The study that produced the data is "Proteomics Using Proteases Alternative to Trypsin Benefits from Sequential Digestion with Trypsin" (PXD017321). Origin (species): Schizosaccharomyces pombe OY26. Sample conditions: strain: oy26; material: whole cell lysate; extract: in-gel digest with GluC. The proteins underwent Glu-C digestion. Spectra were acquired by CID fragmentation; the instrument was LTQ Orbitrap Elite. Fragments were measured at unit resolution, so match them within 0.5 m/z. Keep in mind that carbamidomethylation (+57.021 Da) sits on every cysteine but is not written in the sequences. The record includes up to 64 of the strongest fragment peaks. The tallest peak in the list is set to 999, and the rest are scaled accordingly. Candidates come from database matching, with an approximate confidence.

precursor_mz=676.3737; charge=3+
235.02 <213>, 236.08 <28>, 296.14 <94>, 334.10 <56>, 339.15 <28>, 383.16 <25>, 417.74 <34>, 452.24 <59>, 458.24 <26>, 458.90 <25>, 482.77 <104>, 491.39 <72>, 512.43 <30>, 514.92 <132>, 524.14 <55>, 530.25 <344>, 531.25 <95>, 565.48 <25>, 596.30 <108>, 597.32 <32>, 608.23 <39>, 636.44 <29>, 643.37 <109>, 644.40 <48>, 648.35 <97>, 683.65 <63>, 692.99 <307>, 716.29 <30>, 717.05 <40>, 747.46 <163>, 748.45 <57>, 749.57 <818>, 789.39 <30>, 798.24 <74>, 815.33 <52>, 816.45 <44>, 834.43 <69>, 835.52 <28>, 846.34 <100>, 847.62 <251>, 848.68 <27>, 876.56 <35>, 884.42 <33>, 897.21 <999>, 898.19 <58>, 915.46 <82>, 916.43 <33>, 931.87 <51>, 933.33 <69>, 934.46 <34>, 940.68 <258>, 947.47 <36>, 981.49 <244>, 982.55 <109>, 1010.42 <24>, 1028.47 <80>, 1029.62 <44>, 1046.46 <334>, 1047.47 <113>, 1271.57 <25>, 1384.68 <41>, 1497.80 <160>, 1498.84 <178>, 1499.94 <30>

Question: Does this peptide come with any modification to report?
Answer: No, none.

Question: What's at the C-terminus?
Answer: E = glutamate.

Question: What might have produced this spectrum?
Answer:
- VAPSQLSYSLPQIIPVVSE: 99%

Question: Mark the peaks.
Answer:
235.02 → y2
334.10 → y3
530.25 → y5
643.37 → y6
884.42 → y8
981.49 → y9
596.30 → b6
846.34 → b8
933.33 → b9
1046.46 → b10
1271.57 → b12
636.44 → b12^2
1384.68 → b13
692.99 → b13^2
1497.80 → b14
749.57 → b14^2
847.62 → b16^2
897.21 → b17^2
940.68 → b18^2
915.46 → b9-18
458.24 → b9-18^2
1028.47 → b10-18
514.92 → b10-18^2
531.25 → y5 isotope
597.32 → b6 isotope
644.40 → y6 isotope
916.43 → b9-18 isotope
934.46 → b9 isotope
982.55 → y9 isotope
1029.62 → b10-18 isotope
1047.47 → b10 isotope
1498.84 → b14 isotope

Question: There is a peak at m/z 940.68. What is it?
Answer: The ion b18^2 accounts for m/z 940.68: the first 18 residues (VAPSQLSYSLPQIIPVVS), charge 2+.